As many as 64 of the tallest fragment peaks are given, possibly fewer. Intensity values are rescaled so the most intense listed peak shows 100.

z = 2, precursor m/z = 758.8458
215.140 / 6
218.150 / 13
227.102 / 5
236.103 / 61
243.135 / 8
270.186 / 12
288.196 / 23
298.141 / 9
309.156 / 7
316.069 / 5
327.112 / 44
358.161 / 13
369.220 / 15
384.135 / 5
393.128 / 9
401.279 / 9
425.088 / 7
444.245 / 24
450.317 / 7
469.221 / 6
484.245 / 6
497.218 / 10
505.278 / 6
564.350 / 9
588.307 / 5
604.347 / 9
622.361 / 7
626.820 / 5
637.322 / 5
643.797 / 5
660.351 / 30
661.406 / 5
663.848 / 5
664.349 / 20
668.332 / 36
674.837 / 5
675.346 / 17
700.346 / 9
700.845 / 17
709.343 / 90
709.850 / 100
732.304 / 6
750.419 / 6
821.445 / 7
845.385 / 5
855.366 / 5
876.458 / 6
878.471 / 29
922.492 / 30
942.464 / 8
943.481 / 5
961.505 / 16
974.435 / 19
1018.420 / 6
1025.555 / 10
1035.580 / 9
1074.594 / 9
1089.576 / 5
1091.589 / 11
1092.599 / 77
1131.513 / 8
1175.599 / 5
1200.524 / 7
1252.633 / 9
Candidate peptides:
  S[Phospho]PC[Carbamidomethyl]GLTEQYLHK[Label:2H(4)]: 99%
PTMs: phosphorylation on S1, carbamidomethylation on C3 and a SILAC label on K12
Elemental formula: C62H94[2H]4N17O23PS
Theoretical neutral mass: 1515.6731 Da
Mass error: +2.6 ppm
Share of listed intensity explained: 41%
From protein: Microtubule-associated protein 1A (MAP1A, P78559)
Residues: 1172-1183
Taxon: Homo sapiens
Assigned peaks:
270.186  y2-H2O
288.196  y2
327.112  b3-H3PO4
384.135  b4-H3PO4
401.279  y3
425.088  b3
497.218  b5-H3PO4
564.350  y4
626.820  y10++
675.346  y11++
709.850  p-H3PO4++
821.445  y6
855.366  b8-H3PO4
922.492  y7
1018.420  b9-H3PO4
1035.580  y8
1074.594  y9-H2O
1092.599  y9
1131.513  b10-H3PO4
1252.633  y10

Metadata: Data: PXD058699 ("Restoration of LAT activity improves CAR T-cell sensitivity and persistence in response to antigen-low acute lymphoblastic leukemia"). The sample was obtained from Homo sapiens. Sample details: strain: Jurkat (CD22BBz CAR clone) co-incubated with NALM6; material: cells; time: 15 min co-incubation; extract: phosphopeptides (TiO2 and Fe-NTA enrichment); fraction: high pH fraction 5. Digestion of the proteins employed trypsin. Precursors were fragmented using HCD; instrument: Q Exactive HF-X.